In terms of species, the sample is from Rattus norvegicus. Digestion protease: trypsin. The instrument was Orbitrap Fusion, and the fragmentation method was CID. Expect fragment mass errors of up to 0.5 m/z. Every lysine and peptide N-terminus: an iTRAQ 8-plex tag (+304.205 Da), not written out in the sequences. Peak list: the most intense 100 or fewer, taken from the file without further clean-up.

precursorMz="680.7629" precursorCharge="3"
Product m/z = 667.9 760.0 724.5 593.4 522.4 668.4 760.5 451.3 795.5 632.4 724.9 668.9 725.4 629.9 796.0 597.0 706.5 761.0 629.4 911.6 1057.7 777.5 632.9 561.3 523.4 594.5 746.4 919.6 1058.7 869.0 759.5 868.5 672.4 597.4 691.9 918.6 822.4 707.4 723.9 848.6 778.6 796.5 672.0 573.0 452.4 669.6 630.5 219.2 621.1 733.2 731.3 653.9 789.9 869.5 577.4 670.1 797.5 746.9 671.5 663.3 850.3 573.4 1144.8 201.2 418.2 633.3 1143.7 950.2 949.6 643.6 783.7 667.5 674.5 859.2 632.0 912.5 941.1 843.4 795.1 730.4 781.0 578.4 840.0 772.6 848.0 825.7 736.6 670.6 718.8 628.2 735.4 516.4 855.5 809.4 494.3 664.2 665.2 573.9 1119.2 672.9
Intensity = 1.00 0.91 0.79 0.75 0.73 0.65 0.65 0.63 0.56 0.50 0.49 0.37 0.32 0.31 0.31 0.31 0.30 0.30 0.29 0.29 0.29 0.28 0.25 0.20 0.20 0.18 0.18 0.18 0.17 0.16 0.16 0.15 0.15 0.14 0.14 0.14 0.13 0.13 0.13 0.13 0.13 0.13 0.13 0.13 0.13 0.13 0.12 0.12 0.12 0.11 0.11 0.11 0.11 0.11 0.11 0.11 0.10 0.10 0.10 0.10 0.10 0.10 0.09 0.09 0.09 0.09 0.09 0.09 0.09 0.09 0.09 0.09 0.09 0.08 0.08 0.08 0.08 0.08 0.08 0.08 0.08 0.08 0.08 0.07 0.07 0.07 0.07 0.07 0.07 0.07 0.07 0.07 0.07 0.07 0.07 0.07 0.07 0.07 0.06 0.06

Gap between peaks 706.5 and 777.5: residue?
The interval measures 71.0 and matches alanine (A), residue mass 71.0.

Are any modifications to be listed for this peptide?
Nope.

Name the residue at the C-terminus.
K (lysine).

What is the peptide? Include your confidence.
KLEAAAAALAAK
Reliability: near certain

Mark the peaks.
451.3 is y(1) | 522.4 is y(2) | 593.4 is y(3) | 706.5 is y(4) | 777.5 is y(5) | 848.6 is y(6) | 919.6 is y(7) | 561.3 is b(5)^2 | 597.0 is b(6)^2 | 632.4 is b(7)^2 | 667.9 is b(8)^2 | 724.5 is b(9)^2 | 760.0 is b(10)^2 | 795.5 is b(11)^2 | 759.5 is y(5)-18 | 452.4 is y(1) iso1 | 523.4 is y(2) iso1 | 594.5 is y(3) iso1 | 707.4 is y(4) iso1 | 778.6 is y(5) iso1

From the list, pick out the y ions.
y1, y2, y3, y4, y5, y6 and y7.

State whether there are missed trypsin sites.
Cleavage did not occur after K1; the total is 1.

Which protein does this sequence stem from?
Large ribosomal subunit protein uL4 (Rpl4, P50878), residues 353 to 364 (other genes whose proteins hold it: 1).

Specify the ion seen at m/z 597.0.
At m/z 597.0: b(6)^2, corresponding to the first 6 residues (KLEAAA), charge 2+.